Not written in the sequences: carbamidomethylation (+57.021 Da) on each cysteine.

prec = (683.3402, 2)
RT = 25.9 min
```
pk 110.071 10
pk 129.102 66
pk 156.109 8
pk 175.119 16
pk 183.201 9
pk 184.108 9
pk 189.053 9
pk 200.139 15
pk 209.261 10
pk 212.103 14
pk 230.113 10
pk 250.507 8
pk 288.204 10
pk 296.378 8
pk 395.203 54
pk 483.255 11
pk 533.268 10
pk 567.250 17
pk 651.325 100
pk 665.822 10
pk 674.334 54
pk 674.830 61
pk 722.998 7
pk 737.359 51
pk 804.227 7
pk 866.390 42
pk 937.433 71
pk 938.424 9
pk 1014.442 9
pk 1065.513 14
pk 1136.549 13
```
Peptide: QTAKAEGLGDGYR
Match confidence: near certain
Calculated mass: 1364.6684 Da | Precursor mass error: -1.9 ppm | Cleavages seen: 8 of 12 | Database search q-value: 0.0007 | Residues the ladder does not order: Q1-T2, G7-L8, G9-D10, G11-Y12
Ion assignments: 175.119 y(1), 395.203 y(3), 567.250 y(5), 737.359 y(7), 866.390 y(8), 937.433 y(9), 1065.513 y(10), 533.268 y(10)++, 1136.549 y(11), 230.113 b(2), 212.103 b(2)-H2O, 483.255 b(5)-NH3, 674.334 precursor-H2O++, 674.830 precursor-NH3++, 200.139 int AK

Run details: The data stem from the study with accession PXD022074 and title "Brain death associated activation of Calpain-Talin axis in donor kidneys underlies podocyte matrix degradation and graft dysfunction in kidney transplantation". The material is from Homo sapiens. Sample conditions: run type: fraction series; material: kidney cortex biopsy, pooled; fraction: gel slice 22. The protein sample was treated with trypsin for digestion. Source instrument: Q Exactive HF.